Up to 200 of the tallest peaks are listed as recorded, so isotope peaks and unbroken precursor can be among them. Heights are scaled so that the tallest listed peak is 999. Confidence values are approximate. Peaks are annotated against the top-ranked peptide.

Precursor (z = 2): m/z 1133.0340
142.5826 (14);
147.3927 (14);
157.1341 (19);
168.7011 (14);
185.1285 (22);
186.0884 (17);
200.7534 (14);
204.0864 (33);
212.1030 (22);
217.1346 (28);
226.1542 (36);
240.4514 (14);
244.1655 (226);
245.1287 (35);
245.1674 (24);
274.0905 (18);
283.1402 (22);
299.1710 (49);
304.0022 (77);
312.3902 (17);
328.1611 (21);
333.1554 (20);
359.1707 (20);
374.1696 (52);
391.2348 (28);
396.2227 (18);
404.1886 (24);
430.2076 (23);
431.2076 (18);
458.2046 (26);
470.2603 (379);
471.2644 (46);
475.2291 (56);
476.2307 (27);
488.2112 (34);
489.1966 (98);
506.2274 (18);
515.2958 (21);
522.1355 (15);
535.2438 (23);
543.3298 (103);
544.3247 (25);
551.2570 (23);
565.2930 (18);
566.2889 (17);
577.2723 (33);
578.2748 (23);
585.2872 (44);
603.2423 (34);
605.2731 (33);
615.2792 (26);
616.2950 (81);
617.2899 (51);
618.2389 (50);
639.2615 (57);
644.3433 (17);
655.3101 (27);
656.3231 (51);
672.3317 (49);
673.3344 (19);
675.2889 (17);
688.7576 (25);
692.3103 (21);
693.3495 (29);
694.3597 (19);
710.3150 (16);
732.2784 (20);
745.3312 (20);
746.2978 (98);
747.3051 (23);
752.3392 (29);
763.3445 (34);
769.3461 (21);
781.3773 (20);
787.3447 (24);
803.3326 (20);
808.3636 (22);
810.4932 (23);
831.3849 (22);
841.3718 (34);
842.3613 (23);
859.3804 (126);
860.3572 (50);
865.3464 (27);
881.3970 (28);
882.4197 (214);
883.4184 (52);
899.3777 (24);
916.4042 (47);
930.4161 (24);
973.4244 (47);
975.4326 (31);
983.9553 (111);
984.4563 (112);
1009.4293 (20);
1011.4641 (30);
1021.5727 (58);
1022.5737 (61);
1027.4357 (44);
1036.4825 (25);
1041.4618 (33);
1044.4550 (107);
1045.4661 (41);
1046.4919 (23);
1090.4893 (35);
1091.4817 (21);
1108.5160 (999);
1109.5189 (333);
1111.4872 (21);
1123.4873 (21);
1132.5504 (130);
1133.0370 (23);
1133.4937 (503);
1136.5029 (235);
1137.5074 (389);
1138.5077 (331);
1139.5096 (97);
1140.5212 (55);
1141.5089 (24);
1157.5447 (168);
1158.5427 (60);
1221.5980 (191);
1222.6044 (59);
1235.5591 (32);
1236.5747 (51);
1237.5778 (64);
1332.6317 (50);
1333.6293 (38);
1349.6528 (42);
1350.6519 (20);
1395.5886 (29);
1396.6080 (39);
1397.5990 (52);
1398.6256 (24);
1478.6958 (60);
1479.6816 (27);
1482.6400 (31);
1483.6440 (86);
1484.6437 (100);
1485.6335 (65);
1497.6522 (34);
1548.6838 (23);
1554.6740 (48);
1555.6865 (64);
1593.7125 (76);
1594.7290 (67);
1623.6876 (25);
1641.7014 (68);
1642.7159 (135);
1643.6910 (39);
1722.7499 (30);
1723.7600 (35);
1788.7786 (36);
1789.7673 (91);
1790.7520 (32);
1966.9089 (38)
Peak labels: 157.1341 is a2+; 185.1285 is b2+; 212.1030 is NP internal; 217.1346 is PF-CO internal; 226.1542 is y2-H2O+; 244.1655 is y2+; 245.1287 is PF internal; 245.1674 is y2+ 13C; 299.1710 is b3+; 359.1707 is NPF internal; 374.1696 is PFE internal; 396.2227 is b4+; 470.2603 is y4+; 471.2644 is y4+ 13C; 488.2112 is NPFE internal; 489.1966 is PFED internal; 585.2872 is y5+; 618.2389 is PFEDE internal; 639.2615 is PEPEAD internal; 644.3433 is a6+; 655.3101 is b6-NH3+; 656.3231 is y6+; 672.3317 is b6+; 673.3344 is b6+ 13C; 746.2978 is PFEDEQ internal; 747.3051 is PFEDEQ internal 13C; 769.3461 is b7-H2O+; 882.4197 is y8+; 883.4184 is y8+ 13C; 899.3777 is b8-NH3+; 916.4042 is b8+; 975.4326 is y17-NH3++; 983.9553 is y17++; 984.4563 is y17++ 13C; 1011.4641 is y9+; 1027.4357 is b9-NH3+; 1044.4550 is b9+; 1045.4661 is b9+ 13C; 1108.5160 is y10+; 1109.5189 is y10+ 13C; 1133.0370 is prec++; 1157.5447 is b10+; 1158.5427 is b10+ 13C; 1221.5980 is y11+; 1222.6044 is y11+ 13C; 1236.5747 is b11-H2O+; 1237.5778 is b11-NH3+; 1332.6317 is y12-NH3+; 1333.6293 is y12-NH3+ 13C; 1349.6528 is y12+; 1350.6519 is y12+ 13C; 1478.6958 is y13+; 1593.7125 is y14+; 1594.7290 is y14+ 13C; 1966.9089 is y17+
First choice: ALNPFEDEQLPEPEADPEPK
Assignment confidence: firm, 99%
Other contenders: none in contention
Mods: none
Formula: C100H149N23O37
Bonds covered: 14 of 19
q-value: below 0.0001
Protein match: Rab11 family-interacting protein 1 (RAB11FIP1, E1BKQ2)
Taxon: Bos taurus
Stretches of unproven order: A1-L2, F5-E6, P13-E14, P17-E18, P19-K20

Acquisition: The sample was obtained from Bos taurus. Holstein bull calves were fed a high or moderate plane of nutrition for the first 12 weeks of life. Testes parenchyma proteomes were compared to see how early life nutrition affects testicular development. Sample details: material: testes parenchyma. The protease used was trypsin. Recorded with HCD fragmentation (instrument: Q Exactive).